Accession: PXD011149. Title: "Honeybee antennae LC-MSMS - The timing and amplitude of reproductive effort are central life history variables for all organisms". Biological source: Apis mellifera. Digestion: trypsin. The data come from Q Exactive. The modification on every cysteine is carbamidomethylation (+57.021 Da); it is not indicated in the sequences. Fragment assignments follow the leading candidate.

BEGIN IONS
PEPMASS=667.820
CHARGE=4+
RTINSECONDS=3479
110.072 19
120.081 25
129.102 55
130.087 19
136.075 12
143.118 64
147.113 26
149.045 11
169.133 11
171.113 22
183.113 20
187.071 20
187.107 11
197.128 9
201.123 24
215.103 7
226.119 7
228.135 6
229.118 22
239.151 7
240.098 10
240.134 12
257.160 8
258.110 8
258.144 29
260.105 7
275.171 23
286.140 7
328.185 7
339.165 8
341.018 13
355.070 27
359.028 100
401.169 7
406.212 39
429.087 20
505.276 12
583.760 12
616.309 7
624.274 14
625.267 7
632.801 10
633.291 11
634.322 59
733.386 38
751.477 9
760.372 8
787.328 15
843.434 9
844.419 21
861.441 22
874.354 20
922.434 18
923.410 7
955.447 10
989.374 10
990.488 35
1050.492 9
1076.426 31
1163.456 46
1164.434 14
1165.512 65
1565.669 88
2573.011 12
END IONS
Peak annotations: 147.11 y1 +K | 275.17 y2 +Q | 406.21 y3 +M | 505.28 y4 +V | 634.32 y5 +E | 733.39 y6 +V | 861.44 y7 +Q | 990.49 y8 +E | 624.27 b5 | 922.43 b8 +AQV | 1050.49 b9 +Q | 1165.51 b10 +D | 632.80 b11++ +V | 1565.67 b14 +GED | 129.10 y1-H2O | 130.09 y1-NH3 | 257.16 y2-H2O | 258.14 y2-NH3 | 616.31 y5-H2O | 843.43 y7-H2O | 844.42 y7-NH3 | 226.12 b2-H2O | 187.07 internal-GE | 187.11 internal-DV-CO | 201.12 internal-DL-CO | 215.10 internal-DV | 228.14 internal-QV | 229.12 internal-DL | 260.11 internal-MQ | 286.14 internal-VGE | 328.19 internal-VEV | 110.07 imm(H)
Plausible peptides:
  DKENHAQVQDVGEDLEQVEVMQK	0.99
Molecular formula: C110H178N32O43S
Share of listed intensity explained: 55%
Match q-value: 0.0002
Protein match: Spectrin alpha chain isoform X1 (551291, A0A7M7IGA1)
Measured neutral mass: 2667.251 Da
Residues whose order the peaks leave open: D1-H5, A6-V8, G12-D14